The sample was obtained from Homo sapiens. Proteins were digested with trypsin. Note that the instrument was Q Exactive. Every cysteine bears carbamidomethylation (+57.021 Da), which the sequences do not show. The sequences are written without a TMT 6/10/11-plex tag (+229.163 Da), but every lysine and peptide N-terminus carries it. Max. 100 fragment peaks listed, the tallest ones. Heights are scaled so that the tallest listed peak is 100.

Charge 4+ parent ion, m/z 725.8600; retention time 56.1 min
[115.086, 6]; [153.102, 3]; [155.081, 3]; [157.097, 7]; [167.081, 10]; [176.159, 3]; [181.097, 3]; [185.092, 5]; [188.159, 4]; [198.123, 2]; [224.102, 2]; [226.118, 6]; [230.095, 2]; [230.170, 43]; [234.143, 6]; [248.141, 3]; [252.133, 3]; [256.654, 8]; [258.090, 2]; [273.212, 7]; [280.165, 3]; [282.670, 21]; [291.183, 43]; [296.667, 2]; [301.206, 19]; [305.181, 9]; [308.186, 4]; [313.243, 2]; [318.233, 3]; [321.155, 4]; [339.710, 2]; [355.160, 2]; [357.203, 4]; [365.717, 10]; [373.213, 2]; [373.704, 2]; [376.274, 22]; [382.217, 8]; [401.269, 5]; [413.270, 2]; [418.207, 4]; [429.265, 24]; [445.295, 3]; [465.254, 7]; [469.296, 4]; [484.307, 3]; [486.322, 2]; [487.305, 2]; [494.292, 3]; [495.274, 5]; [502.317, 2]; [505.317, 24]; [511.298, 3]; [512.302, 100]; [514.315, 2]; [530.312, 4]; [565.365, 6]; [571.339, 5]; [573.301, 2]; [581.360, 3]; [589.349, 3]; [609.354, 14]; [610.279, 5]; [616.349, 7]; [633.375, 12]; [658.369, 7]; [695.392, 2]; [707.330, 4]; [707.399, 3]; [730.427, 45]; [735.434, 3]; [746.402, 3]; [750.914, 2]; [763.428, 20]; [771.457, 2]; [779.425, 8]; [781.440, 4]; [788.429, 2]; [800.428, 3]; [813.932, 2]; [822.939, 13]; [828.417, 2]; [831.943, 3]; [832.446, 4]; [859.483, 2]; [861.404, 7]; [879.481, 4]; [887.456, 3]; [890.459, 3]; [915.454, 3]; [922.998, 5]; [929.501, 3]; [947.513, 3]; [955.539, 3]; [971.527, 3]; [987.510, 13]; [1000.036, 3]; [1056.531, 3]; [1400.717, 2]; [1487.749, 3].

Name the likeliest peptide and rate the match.
AQT[Phospho]PPGPSLSGSKS[Phospho]PCPQEK
Certainty: probable

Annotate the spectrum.
y1	376.27
y2	505.32
y3	633.38
y4	730.43
y4²⁺	365.72
y5	890.46
y6	987.51
y10²⁺	828.42
b1	301.21
b2	429.27
b3	610.28
b4	707.33
b6	861.40
y2-H2O	487.31
y3-NH3	616.35
y3-H2O²⁺	308.19
y4-NH3²⁺	357.20
y7-H3PO4	1056.53
y8-H3PO4²⁺	707.40
y9-H3PO4²⁺	750.91
y10-H3PO4²⁺	779.43
y11-H3PO4²⁺	822.94
y12-H3PO4²⁺	879.48
y13-H3PO4²⁺	923.00
y14-H3PO4²⁺	971.53
y15-H3PO4²⁺	1000.04
b3-H3PO4	512.30
b4-H3PO4	609.35
b6-H3PO4	763.43
b8-H3PO4	947.51
a1	273.21
a2	401.27
internal-PG	155.08
internal-PS-CO	157.10
internal-PS-H2O	167.08
internal-PS	185.09
internal-PQ-CO	198.12
internal-PQ	226.12
internal-PC-CO	230.10
internal-PPG	252.13
internal-PC	258.09
internal-PQE	355.16
internal-SK	445.30
internal-GSK-H2O	484.31
internal-GSK	502.32
internal-SGSK	589.35
cleaved tag	230.17

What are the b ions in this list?
b1, b2, b3, b4 and b6.

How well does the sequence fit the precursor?
-1.8 ppm, based on a calculated m/z of 725.8613.

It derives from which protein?
Serine/arginine repetitive matrix protein 2 (SRRM2, Q9UQ35), residues 1001 to 1020.

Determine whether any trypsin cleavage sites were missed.
n = 1; after K13.